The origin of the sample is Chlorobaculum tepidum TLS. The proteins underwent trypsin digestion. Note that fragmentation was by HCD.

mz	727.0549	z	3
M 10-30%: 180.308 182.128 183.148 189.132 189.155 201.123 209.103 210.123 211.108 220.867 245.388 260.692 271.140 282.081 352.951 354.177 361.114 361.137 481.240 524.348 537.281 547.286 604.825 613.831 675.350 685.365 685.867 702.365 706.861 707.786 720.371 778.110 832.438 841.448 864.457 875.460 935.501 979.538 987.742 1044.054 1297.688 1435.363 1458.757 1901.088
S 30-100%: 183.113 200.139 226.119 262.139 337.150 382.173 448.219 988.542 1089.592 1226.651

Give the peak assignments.
262.14 [y2 +DK], 448.22 [y3 +W], 547.29 [y4 +V], 675.35 [y5 +Q], 875.46 [y7 +TV], 988.54 [y8 +L], 1089.59 [y9 +T], 1226.65 [y10 +H], 613.83 [y10++], 1297.69 [y11 +A], 706.86 [y12++ +D], 841.45 [y15++ +GVL], 604.83 [y10-H2O++], 832.44 [y15-H2O++], 210.12 [b2-H2O], 211.11 [b2-NH3], 382.17 [b4-NH3], 481.24 [b5-NH3], 537.28 [b6-H2O], 864.46 [b9-H2O], 935.50 [b10-H2O], 200.14 [a2], 183.11 [TV-H2O internal], 201.12 [TV internal], 209.10 [AH internal], 271.14 [VGN internal]

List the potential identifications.
QVGNVGVLDAHTLTVQVWDK (secure)

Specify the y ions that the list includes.
y2, y3, y4, y5, y7, y8, y9, y10, y11, y12 and y15.